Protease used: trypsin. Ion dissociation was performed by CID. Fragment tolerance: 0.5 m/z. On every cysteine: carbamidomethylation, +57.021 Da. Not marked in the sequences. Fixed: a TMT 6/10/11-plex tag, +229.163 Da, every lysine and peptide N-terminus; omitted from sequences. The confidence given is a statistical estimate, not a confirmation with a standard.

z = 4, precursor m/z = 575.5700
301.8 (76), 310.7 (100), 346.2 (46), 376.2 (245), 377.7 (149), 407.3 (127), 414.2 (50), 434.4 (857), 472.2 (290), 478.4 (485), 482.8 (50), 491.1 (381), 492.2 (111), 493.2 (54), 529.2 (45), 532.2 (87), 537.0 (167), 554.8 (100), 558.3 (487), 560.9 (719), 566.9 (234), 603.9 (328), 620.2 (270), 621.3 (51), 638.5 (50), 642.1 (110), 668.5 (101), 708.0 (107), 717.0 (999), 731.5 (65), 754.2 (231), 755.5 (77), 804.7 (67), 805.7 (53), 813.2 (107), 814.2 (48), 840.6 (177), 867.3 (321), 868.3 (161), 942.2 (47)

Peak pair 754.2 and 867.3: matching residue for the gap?
Taking the difference yields 113.1, in agreement with leucine or isoleucine (L/I), residue mass 113.1.

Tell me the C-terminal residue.
Lysine, written K.

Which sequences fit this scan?
AIPENLPPLTADFAEDK (almost certain)

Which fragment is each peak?
y3(2+) (310.7), y4(2+) (346.2), y1 (376.2), b5(2+) (377.7), b2 (414.2), y2 (491.1), y2+i (492.2), y3 (620.2), y3+i (621.3), b10(2+) (638.5), y10(2+) (668.5), y11(2+) (717.0), b12(2+) (731.5), b5 (754.2), b13(2+) (804.7), b14(2+) (840.6), b6 (867.3), b6+i (868.3)

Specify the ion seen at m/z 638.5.
Ion b10(2+) is the peak at m/z 638.5: the first 10 residues (AIPENLPPLT), charge 2+.

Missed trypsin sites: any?
Zero missed sites.

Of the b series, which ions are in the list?
b2, b5, b6, b10, b12, b13 and b14.